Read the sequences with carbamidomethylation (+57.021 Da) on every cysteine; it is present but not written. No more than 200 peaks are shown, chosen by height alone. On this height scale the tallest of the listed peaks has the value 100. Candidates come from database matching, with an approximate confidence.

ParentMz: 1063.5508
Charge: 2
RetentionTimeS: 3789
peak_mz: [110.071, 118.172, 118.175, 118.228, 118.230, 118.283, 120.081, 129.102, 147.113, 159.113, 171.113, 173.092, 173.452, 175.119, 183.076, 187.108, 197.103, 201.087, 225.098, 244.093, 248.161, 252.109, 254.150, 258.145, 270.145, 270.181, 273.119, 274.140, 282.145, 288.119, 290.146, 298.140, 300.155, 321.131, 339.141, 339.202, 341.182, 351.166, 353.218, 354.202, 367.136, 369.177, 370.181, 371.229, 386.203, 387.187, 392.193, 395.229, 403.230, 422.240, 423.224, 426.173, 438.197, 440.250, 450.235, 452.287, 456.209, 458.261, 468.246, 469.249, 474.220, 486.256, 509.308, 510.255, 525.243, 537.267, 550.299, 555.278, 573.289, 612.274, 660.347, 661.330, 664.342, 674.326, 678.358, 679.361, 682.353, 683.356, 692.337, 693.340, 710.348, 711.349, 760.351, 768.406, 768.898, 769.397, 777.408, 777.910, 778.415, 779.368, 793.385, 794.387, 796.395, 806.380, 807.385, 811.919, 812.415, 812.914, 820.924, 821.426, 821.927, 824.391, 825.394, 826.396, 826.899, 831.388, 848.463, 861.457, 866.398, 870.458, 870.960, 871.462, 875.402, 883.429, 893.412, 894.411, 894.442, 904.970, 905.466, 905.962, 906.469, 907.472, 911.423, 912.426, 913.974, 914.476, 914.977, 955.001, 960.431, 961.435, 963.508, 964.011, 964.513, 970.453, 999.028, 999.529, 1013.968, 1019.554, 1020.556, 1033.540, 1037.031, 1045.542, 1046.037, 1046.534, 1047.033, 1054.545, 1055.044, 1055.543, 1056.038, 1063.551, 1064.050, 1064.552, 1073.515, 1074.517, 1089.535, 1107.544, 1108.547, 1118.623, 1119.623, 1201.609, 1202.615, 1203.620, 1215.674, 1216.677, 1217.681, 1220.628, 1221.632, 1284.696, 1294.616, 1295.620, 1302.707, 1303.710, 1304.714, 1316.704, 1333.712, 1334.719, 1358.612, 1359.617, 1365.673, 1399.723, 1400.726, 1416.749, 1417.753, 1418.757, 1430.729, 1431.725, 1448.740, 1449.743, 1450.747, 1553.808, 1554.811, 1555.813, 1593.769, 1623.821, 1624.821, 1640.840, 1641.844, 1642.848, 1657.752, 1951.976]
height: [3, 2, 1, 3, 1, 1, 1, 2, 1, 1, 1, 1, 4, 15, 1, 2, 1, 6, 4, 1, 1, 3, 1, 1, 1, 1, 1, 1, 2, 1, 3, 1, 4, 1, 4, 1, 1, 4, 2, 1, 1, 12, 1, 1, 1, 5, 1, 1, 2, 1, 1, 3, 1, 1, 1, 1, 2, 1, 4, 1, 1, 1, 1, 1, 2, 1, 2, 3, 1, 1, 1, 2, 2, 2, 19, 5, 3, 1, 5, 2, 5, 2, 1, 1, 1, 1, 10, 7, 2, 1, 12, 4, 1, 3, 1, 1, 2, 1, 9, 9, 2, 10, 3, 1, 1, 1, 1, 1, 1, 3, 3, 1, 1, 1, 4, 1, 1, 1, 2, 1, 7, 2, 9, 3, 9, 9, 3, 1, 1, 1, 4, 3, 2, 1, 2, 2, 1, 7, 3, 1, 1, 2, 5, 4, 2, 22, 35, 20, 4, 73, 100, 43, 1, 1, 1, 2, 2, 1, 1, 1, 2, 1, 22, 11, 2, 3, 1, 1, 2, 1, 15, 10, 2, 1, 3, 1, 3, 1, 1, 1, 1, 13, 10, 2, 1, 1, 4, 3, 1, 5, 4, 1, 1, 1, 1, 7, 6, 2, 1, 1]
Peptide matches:
- EAVSVSHNSPVLIDQFLDR - 99%
Modifications: none
Theoretical neutral mass: 2125.0804 Da
Precursor mass error: +3.1 ppm
Share of listed intensity explained: 89%
Backbone bonds with an ion: 18 of 18
Protein: Carbamoyl phosphate synthase large chain (carB, A0AA86E1A4)
Residues: 738-756
Observed mass: 2125.087 Da
Marked peaks: 110.071: immonium H; 120.081: immonium F; 171.113: int. AV; 173.092: a_2; 175.119: y_1; 183.076: b_2-H2O; 197.103: int. SH-CO; 201.087: b_2; 225.098: int. SH; 244.093: int. DQ; 252.109: int. HN; 258.145: int. AVS; 273.119: y_2-NH3; 274.140: int. SVS; 282.145: b_3-H2O; 290.146: y_2; 300.155: b_3; 321.131: int. SHN-H2O; 339.141: int. SHN; 369.177: b_4-H2O; 370.181: b_4-H2O 13C; 386.203: y_3-NH3; 387.187: b_4; 403.230: y_3; 426.173: int. SHNS; 458.261: a_5; 468.246: b_5-H2O; 469.249: b_5-H2O 13C; 486.256: b_5; 550.299: y_4; 555.278: b_6-H2O; 573.289: b_6; 660.347: y_5-H2O; 661.330: y_5-NH3; 678.358: y_5; 679.361: y_5 13C; 682.353: a_7; 683.356: a_7 13C; 692.337: b_7-H2O; 693.340: b_7-H2O 13C; 710.348: b_7; 711.349: b_7 13C; 768.406: y_13-H2O 2+; 768.898: y_13-NH3 2+; 769.397: y_13-NH3 2+ 13C; 777.408: y_13 2+; 777.910: y_13 2+ 13C; 778.415: y_13 2+ 13C2; 793.385: y_6; 794.387: y_6 13C; 796.395: a_8; 806.380: b_8-H2O; 807.385: b_8-H2O 13C; 811.919: y_14-H2O 2+; 812.415: y_14-NH3 2+; 812.914: y_14-NH3 2+ 13C; 820.924: y_14 2+; 821.426: y_14 2+ 13C; 821.927: y_14 2+ 13C2; 824.391: b_8; 825.394: b_8 13C; 826.396: b_8 13C2; 861.457: y_15-H2O 2+; 870.458: y_15 2+; 870.960: y_15 2+ 13C; 871.462: y_15 2+ 13C2; 883.429: a_9; 893.412: b_9-H2O; 894.411: b_9-H2O 13C; 904.970: y_16-H2O 2+; 905.466: y_16-NH3 2+; 905.962: y_16-NH3 2+ 13C; 906.469: y_7; 907.472: y_7 13C; 911.423: b_9; 912.426: b_9 13C; 913.974: y_16 2+; 914.476: y_16 2+ 13C; 914.977: y_16 2+ 13C2; 955.001: y_17-NH3 2+; 963.508: y_17 2+; 964.011: y_17 2+ 13C; 964.513: y_17 2+ 13C2; 999.028: y_18 2+; 999.529: y_18 2+ 13C; 1019.554: y_8; 1020.556: y_8 13C; 1054.545: precursor-H2O 2+; 1055.044: precursor-NH3 2+; 1055.543: precursor-NH3 2+ 13C; 1056.038: precursor-NH3 2+ 13C2; 1063.551: precursor 2+; 1064.050: precursor 2+ 13C; 1064.552: precursor 2+ 13C2; 1089.535: b_11-H2O; 1107.544: b_11; 1108.547: b_11 13C; 1118.623: y_9; 1119.623: y_9 13C; 1202.615: b_12-H2O; 1203.620: b_12-H2O 13C; 1215.674: y_10; 1216.677: y_10 13C; 1217.681: y_10 13C2; 1220.628: b_12; 1221.632: b_12 13C; 1284.696: y_11-H2O; 1302.707: y_11; 1303.710: y_11 13C; 1304.714: y_11 13C2; 1333.712: b_13; 1334.719: b_13 13C; 1399.723: y_12-NH3; 1400.726: y_12-NH3 13C; 1416.749: y_12; 1417.753: y_12 13C; 1418.757: y_12 13C2; 1430.729: b_14-H2O; 1431.725: b_14-H2O 13C; 1448.740: b_14; 1449.743: b_14 13C; 1450.747: b_14 13C2; 1553.808: y_13; 1554.811: y_13 13C; 1555.813: y_13 13C2; 1623.821: y_14-NH3; 1624.821: y_14-NH3 13C; 1640.840: y_14; 1641.844: y_14 13C; 1642.848: y_14 13C2; 1951.976: b_18
Probable co-eluting peptide: VSTADTDAYKIEASYDFTK (2+), giving 147.113: y_1; 187.108: b_2; 248.161: y_2; 395.229: y_3; 474.220: b_5; 510.255: y_4; 760.351: y_6; 831.388: y_7; 960.431: y_8; 1073.515: y_9; 1201.609: y_10; 1294.616: b_12

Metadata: Species in the dataset: Sulfurospirillum multivorans and Sulfurospirillum cavolei NBRC 109482. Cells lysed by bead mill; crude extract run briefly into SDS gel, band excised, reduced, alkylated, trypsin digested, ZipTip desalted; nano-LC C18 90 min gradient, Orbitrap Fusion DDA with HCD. Recorded for this sample: material: cells; extract: crude extract, short SDS gel cleanup. Protease used: trypsin. MS/MS on Orbitrap Fusion, fragmentation by HCD.